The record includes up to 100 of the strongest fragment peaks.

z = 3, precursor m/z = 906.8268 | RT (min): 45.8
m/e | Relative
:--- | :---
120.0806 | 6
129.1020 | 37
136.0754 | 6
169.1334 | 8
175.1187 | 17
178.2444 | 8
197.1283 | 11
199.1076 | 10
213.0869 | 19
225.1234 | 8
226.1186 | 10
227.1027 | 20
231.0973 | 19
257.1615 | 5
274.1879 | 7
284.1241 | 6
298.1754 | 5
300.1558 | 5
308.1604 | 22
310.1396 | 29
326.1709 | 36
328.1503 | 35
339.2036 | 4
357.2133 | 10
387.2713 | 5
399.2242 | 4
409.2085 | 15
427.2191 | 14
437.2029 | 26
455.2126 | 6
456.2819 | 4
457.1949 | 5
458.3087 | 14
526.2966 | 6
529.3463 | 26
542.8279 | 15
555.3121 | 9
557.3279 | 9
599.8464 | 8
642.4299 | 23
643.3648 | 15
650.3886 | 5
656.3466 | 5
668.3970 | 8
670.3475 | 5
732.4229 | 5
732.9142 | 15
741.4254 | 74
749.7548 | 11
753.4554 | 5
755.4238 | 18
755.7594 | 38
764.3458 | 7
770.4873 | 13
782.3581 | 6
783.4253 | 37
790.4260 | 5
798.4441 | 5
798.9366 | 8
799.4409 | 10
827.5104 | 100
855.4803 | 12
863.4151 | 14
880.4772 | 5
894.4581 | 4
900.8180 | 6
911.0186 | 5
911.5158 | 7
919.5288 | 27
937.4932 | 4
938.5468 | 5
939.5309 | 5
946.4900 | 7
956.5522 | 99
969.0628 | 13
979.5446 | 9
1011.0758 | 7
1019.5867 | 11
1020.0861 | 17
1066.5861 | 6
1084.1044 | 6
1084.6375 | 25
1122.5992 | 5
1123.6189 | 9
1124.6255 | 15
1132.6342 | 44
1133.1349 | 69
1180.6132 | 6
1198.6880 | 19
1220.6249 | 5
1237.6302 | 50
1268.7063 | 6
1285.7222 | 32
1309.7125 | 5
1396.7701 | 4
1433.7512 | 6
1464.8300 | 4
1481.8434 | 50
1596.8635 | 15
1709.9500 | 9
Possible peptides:
1. [Glu->pyro-Glu]-ELTEPETVKLDPVSNKEGQLAAIVR (confidence 0.65)
Precursor neutral mass: 2717.459 Da
Peak identities:
- 827.5104: y8
- 956.5522: y9
- 741.4254: y14++
- 1133.1349: y21++ 13C
- 1237.6302: b11
- 1481.8434: y14
- 1132.6342: y21++
- 326.1709: b3
- 328.1503: int. TEP
- 1285.7222: y12
- 310.1396: int. TEP-H2O
- 919.5288: y17++
- 437.2029: b4-H2O
- 529.3463: y5
- 1084.6375: y10
- 642.4299: y6
- 308.1604: b3-H2O
- 227.1027: int. EP
- 1198.6880: y11
- 213.0869: int. DP
- 231.0973: int. TE
- 175.1187: y1
- 1020.0861: y19++ 13C
- 1596.8635: y15
- 542.8279: y10++
- 732.9142: y14-NH3++
- 643.3648: y12++
- 458.3087: y4
- 863.4151: b8-H2O
- 427.2191: a4
- 770.4873: y7
- 969.0628: y18++
- 855.4803: y16++
- 197.1283: a2
- 1019.5867: y19++
- 199.1076: int. EP-CO
- 357.2133: int. KLD
- 799.4409: y15++ 13C
- 1123.6189: y21-H2O++
- 555.3121: int. PETVK
- 1709.9500: y16
- 668.3970: int. PETVKL
- 798.9366: y15++
- 225.1234: b2
- 599.8464: y11++
- 764.3458: b7-H2O
- 1011.0758: y19-NH3++
- 911.5158: y17-NH3++ 13C
- 274.1879: y2
- 946.4900: b17++
- 1433.7512: b13
- 900.8180: precursor-H2O+++
- 782.3581: b7
- 526.2966: int. PVSNK
- 1268.7063: y12-NH3
- 455.2126: b4
- 1084.1044: y20++
- 298.1754: a3
- 790.4260: y15-NH3++
- 457.1949: int. TEPE
- 753.4554: y7-NH3
- 798.4441: y22+++
- 257.1615: y2-NH3
- 387.2713: y3
- 939.5309: y9-NH3
- 1122.5992: b10
- 911.0186: y17-NH3++
- 732.4229: y14-H2O++
- 938.5468: y9-H2O
- 456.2819: int. VKLD

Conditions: The sample material stems from Prevotella intermedia ATCC 25611 = DSM 20706. Recorded for this sample: strain: ATCC 25611. Proteins were cut into peptides with trypsin. The data come from Orbitrap Fusion Lumos.